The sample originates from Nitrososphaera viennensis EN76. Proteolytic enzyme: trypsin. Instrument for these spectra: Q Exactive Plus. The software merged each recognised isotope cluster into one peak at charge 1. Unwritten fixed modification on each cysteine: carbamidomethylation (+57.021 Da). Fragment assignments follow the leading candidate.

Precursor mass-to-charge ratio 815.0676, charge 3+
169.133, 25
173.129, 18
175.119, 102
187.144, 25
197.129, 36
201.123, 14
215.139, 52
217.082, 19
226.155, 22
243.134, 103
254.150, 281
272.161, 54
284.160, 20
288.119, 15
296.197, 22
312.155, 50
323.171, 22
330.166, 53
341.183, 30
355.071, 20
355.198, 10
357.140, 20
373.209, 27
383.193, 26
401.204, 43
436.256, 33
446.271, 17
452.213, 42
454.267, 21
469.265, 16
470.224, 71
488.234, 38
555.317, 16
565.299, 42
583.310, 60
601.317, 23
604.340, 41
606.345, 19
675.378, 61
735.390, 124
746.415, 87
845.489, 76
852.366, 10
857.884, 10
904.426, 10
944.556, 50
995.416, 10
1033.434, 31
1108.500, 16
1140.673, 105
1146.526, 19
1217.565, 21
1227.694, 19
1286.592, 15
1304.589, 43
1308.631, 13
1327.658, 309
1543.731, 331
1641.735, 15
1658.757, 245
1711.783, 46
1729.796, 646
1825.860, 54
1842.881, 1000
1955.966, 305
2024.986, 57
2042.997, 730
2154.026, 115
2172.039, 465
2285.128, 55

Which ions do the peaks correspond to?
175.119 (y1), 606.345 (y4), 735.390 (y5), 1327.658 (y10), 1543.731 (y12), 1658.757 (y13), 1729.796 (y14), 1842.881 (y15), 1955.966 (y16), 2042.997 (y17), 2172.039 (y18), 2285.128 (y19), 272.161 (b3), 401.204 (b4), 488.234 (b5), 601.317 (b6), 904.426 (y7-NH3), 1641.735 (y13-NH3), 1711.783 (y14-H2O), 1825.860 (y15-NH3), 2024.986 (y17-H2O), 2154.026 (y18-H2O), 254.150 (b3-H2O), 383.193 (b4-H2O), 470.224 (b5-H2O), 583.310 (b6-H2O), 373.209 (a4), 173.129 (int SI-CO), 187.144 (int TI-CO), 197.129 (int TI-H2O), 201.123 (int SI), 215.139 (int TI), 217.082 (int ES), 243.134 (int IE), 288.119 (int ADT), 312.155 (int IES-H2O), 330.166 (int IES)

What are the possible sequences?
GTIESILADTDFMKADEQFRR, 99%

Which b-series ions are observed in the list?
b3, b4, b5 and b6.

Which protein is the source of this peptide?
Putative hydroxymethylglutaryl-CoA synthase (hcs, A0A060HLX3), residues 304 to 324.

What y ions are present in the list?
y1, y4, y5, y10, y12, y13, y14, y15, y16, y17, y18 and y19.

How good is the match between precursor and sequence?
The mass error is -1.6 ppm, as the calculated m/z is 815.0689.